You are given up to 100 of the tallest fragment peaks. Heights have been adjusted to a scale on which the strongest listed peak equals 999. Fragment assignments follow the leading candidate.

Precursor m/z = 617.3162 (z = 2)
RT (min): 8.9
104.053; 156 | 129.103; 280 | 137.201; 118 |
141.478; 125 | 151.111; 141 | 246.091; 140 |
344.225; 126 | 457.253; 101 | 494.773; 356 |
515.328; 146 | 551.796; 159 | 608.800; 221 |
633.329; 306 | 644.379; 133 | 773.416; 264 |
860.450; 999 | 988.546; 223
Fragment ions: immonium M = 104.053; b2+ = 246.091; y8++ = 494.773; y4+ = 515.328; y9++ = 551.796; precursor-NH3++ = 608.800; y5+ = 644.379; y6+ = 773.416; y7+ = 860.450; y8+ = 988.546
ID: MNKSEELINR
ID confidence: very high
Modifications: none; Elemental formula: C50H88N16O18S; Precursor mass error: -0.4 ppm; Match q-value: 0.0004; Protein: Acetylornithine aminotransferase (argD, A0A4P9C4Y5); Position in protein: 1-10; Neutral mass: 1232.618 Da; Residues the ladder does not order: L7-R10

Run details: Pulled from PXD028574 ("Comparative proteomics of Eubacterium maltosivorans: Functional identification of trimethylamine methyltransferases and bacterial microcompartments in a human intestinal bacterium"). The sample was sourced from Eubacterium maltosivorans. The protease used was trypsin. Fragmentation by HCD; spectra measured on Orbitrap Exploris 480.